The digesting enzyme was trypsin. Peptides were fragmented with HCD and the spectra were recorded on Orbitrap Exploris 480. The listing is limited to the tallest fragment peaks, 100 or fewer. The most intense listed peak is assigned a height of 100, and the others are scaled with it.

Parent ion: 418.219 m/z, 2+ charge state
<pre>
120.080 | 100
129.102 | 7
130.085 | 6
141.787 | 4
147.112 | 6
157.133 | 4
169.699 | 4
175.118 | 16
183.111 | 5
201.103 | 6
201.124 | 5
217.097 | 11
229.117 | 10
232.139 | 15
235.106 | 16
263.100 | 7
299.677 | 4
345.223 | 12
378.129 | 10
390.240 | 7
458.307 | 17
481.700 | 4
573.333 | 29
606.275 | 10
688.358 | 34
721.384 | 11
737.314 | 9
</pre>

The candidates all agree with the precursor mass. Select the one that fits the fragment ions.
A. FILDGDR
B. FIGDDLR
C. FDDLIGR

(C)

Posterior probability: 99%
Labelled peaks:
175.118 y1
232.139 y2
345.223 y3
458.307 y4
573.333 y5
688.358 y6
263.100 b2
378.129 b3
235.106 a2
201.124 internal DL-CO
229.117 internal DL
120.080 imm(F)